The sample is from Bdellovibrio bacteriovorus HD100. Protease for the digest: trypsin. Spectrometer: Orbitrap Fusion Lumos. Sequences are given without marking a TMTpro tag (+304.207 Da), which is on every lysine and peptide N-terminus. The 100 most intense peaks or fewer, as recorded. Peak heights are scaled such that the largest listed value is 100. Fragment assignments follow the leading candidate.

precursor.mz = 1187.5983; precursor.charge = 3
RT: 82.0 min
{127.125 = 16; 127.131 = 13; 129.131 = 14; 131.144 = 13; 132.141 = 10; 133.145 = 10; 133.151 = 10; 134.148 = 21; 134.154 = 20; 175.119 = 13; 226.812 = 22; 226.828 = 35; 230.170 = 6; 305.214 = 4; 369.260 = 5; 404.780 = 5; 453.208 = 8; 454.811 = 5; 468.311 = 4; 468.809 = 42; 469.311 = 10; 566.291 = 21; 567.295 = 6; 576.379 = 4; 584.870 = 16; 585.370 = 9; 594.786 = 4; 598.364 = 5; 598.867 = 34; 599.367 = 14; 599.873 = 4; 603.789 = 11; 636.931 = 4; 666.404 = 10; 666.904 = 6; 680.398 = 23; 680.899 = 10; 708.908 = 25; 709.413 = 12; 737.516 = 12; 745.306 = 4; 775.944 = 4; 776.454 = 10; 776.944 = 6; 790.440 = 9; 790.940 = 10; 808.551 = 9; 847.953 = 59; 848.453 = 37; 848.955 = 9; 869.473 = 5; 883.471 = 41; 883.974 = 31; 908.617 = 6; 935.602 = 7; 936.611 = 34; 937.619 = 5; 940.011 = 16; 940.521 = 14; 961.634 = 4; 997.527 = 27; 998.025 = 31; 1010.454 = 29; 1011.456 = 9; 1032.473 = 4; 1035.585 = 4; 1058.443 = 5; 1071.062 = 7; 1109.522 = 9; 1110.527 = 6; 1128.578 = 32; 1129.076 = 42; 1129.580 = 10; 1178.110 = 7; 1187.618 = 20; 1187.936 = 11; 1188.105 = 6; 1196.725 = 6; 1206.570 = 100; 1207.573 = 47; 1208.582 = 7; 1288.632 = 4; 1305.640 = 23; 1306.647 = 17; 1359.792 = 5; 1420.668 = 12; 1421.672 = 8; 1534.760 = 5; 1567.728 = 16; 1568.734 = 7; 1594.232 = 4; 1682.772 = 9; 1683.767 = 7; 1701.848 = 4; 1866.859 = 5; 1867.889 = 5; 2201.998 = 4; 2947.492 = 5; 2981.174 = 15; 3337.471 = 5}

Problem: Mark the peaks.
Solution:
y1 +R 175.119
y3 +YD 453.208
y4 +I 566.291
y9 1010.454
y10 +V 1109.522
y11 +P 1206.570
y11++ 603.789
y12 +V 1305.640
y13 +D 1420.668
y14 +F 1567.728
y15 +D 1682.772
y20 2201.998
b1 +K 737.516
b1++ 369.260
b2 +A 808.551
b2++ 404.780
b3 +Q 936.611
b3++ 468.809
b5 +PY 1196.725
b5++ 598.867
b6 +Y 1359.792
b6++ 680.398
b7++ +G 708.908
b8++ +Y 790.440
b9++ +D 847.953
b10++ +A 883.471
b11++ +L 940.011
b12++ +D 997.527
b13++ +F 1071.062
b14++ +D 1128.578
b15++ +V 1178.110
y11-H2O++ 594.786
a3 908.617
intact tag 305.214
reporter 127.125
reporter 127.131
reporter 129.131
reporter 131.144
reporter 132.141
reporter 133.145
reporter 133.151
reporter 134.148
reporter 134.154
b3++ isotope 469.311
y4 isotope 567.295
b5++ isotope 599.367
b5++ 2nd isotope 599.873
b6++ isotope 680.899
b7++ isotope 709.413
b8++ isotope 790.940
b9++ isotope 848.453
b9++ 2nd isotope 848.955
b10++ isotope 883.974
b3 isotope 937.619
b11++ isotope 940.521
b12++ isotope 998.025
y9 isotope 1011.456
y10 isotope 1110.527
b14++ isotope 1129.076
b14++ 2nd isotope 1129.580
y11 isotope 1207.573
y11 2nd isotope 1208.582
y12 isotope 1306.647
y13 isotope 1421.672
y14 isotope 1568.734
y15 isotope 1683.767

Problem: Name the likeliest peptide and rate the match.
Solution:
1. KAQPYYGYDALDFDVPVGTNGDIYDR - 99%

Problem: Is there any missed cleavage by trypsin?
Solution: The peptide has 1, after K1.

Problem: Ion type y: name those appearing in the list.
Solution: y1, y3, y4, y9, y10, y11, y12, y13, y14, y15 and y20.

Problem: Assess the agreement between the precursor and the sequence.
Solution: The expected m/z is 1187.5992, making the error -0.7 ppm.